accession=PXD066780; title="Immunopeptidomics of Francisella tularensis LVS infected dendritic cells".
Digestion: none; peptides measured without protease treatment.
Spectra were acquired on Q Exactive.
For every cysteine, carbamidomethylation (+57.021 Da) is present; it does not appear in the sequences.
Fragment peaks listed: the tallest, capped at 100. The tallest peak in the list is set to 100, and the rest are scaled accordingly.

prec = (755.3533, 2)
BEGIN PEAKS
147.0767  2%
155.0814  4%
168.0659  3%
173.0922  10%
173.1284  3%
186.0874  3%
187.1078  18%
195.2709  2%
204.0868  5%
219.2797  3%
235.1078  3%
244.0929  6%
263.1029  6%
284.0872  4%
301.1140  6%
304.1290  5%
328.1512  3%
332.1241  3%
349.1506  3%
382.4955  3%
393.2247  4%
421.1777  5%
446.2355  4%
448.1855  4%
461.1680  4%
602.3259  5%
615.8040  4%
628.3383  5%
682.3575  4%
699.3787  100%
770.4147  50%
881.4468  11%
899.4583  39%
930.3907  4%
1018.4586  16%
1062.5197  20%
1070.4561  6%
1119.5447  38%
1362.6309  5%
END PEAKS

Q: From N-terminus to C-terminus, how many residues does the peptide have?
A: 14 residues long.

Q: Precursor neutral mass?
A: 1508.692 Da, calculated as (m/z − 1.00728) × 2.

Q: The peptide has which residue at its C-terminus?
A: A, alanine.

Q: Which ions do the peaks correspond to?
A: y4 = 446.2355; y6 = 602.3259; y7 = 699.3787; y8 = 770.4147; y9 = 899.4583; y10 = 1062.5197; y11 = 1119.5447; y13 = 1362.6309; b2 = 263.1029; b4 = 448.1855; y7-NH3 = 682.3575; y9-H2O = 881.4468; a2 = 235.1078; int PG = 155.0814; int QG = 186.0874; int DQ = 244.0929; int DQG = 301.1140; int QGY = 349.1506

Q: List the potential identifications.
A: FDQGYEAPGVREAA
Match probability: 99%